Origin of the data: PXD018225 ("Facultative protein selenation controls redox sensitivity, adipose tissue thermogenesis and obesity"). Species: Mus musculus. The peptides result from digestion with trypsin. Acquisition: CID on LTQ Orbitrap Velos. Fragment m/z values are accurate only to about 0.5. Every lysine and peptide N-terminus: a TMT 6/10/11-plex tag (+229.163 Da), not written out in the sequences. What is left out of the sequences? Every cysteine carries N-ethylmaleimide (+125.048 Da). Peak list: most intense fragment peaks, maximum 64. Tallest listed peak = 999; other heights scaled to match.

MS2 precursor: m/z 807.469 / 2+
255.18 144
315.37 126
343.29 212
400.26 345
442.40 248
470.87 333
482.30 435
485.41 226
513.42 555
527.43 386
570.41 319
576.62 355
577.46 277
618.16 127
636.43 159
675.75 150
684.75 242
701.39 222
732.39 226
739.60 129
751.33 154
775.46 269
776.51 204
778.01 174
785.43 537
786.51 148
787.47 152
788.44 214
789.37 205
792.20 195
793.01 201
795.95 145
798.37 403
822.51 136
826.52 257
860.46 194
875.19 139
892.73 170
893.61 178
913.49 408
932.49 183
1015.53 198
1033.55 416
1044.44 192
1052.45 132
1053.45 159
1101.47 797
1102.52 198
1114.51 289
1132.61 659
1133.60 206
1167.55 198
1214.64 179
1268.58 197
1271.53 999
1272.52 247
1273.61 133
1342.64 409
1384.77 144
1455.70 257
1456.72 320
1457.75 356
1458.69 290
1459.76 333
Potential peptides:
1) LGLGMSSGTVPIPR (0.99)
PTMs: only the fixed ones | Molecular formula: C68[13C]4H125N18[15N]O20S | Matched intensity: 52% | Cleavages seen: 10 of 13 | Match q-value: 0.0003
Labelled peaks:
255.18  y2-NH3
315.37  a1
343.29  b1
400.26  b2
482.30  y4
485.41  a3
513.42  b3
570.41  b4
636.43  y13(2+)
701.39  b5
788.44  b6
798.37  precursor-H2O(2+)
826.52  y8
913.49  y9
932.49  b8
1015.53  b9-H2O
1033.55  b9
1044.44  y10
1101.47  y11
1102.52  y11 iso1
1114.51  b10-H2O
1132.61  b10
1133.60  b10 iso1
1214.64  y12
1271.53  y13
1272.52  y13 iso1
1342.64  b12